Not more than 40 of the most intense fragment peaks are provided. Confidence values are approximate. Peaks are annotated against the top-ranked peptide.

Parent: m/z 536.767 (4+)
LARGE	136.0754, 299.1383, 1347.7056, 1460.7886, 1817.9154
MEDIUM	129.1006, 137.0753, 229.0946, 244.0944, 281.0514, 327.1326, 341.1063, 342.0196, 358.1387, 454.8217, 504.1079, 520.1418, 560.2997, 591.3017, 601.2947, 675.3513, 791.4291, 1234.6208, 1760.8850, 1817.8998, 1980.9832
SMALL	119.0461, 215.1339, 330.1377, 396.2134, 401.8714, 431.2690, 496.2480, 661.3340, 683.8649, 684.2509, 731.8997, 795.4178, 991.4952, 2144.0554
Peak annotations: 431.2690 y3+; 591.3017 y4+; 791.4291 y6+; 396.2134 y6++; 991.4952 y8+; 496.2480 y8++; 560.2997 y9++; 1234.6208 y10+; 1347.7056 y11+; 1460.7886 y12+; 795.4178 y13++; 1760.8850 y15+; 1817.9154 y16+; 1980.9832 y17+; 327.1326 b2+; 684.2509 b6+; 299.1383 a2+; 229.0946 int GGN; 244.0944 int NE; 136.0754 immonium Y
Match: YYGGNEIIDKAESLC[Carbamidomethyl]QKR - confident
Formula: C92H146N26O31S | Matched intensity: 77% | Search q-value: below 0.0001 | Observed mass: 2143.039 Da

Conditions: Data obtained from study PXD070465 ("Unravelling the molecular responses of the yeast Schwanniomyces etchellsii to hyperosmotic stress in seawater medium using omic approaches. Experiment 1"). For digestion, trypsin was used. Acquired on TripleTOF 6600+.